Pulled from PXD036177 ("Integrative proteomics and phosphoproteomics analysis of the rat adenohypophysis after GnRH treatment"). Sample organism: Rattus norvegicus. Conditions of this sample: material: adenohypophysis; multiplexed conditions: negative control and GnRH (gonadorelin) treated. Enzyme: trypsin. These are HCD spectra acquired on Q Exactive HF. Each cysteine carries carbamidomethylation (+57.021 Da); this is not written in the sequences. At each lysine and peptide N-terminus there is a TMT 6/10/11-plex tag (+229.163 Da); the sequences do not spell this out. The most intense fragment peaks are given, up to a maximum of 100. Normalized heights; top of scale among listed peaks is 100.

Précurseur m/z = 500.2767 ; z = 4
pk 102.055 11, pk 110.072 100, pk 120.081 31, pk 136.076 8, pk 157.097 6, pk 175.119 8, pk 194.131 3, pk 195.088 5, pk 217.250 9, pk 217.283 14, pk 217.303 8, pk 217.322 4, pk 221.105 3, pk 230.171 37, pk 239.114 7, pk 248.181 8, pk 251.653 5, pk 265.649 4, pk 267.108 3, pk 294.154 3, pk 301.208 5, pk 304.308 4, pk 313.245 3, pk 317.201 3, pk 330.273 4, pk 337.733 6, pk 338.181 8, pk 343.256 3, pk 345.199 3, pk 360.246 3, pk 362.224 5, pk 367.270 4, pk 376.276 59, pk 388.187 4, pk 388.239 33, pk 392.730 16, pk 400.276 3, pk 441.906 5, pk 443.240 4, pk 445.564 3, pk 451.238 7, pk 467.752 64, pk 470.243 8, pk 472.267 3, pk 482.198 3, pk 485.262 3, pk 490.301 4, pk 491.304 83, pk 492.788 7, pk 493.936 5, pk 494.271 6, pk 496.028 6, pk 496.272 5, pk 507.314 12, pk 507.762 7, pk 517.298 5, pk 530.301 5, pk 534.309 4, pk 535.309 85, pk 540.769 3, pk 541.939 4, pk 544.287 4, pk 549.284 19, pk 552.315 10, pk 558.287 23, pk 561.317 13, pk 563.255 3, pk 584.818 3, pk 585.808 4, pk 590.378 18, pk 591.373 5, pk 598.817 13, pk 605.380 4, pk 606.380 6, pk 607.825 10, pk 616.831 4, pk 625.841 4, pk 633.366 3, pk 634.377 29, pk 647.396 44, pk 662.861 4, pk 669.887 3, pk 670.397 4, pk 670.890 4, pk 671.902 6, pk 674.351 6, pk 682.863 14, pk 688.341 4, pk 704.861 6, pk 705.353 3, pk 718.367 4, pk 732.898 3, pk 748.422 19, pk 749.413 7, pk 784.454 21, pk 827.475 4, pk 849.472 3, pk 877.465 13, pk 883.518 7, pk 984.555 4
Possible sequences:
* ASFVNEHTVHGVDK (99%)
Modified residues: only the fixed ones
Formula: C83[13C]8H142N22[15N]2O26
Bond coverage: 13 of 13
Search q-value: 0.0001
Source protein: Thioredoxin reductase 2, mitochondrial (Txnrd2, Q9Z0J5)
Precursor neutral mass: 1997.078 Da
Order not shown by the fragments: none
Labelled peaks:
110.072  imm(H)
535.309  b3
491.304  y2
376.276  y1
647.396  y4
230.171  whole tag
388.239  b2
120.081  imm(F)
634.377  b4
558.287  b8++
784.454  y5
549.284  b8-H2O++
748.422  b5
590.378  y3
392.730  y5++
682.863  y10++
877.465  b6
598.817  b9-H2O++
561.317  y8++
507.314  a3
102.055  imm(E)
607.825  b9++
552.315  y8-H2O++
470.243  b11+++
338.181  int(HTV)
239.114  int(HT)
451.238  b10+++
507.762  b7++
883.518  y6
492.788  y7++
496.028  precursor-NH3++++
674.351  y10-NH3++
157.097  int(GV)
704.861  b11++
606.380  a4
195.088  int(HG)
301.208  b1
517.298  b3-H2O
625.841  y9++
616.831  y9-H2O++
984.555  y7
482.198  int(NEHT)
360.246  a2
849.472  a6
221.105  int(HT-H2O)
267.108  int(EH)
294.154  int(VHG)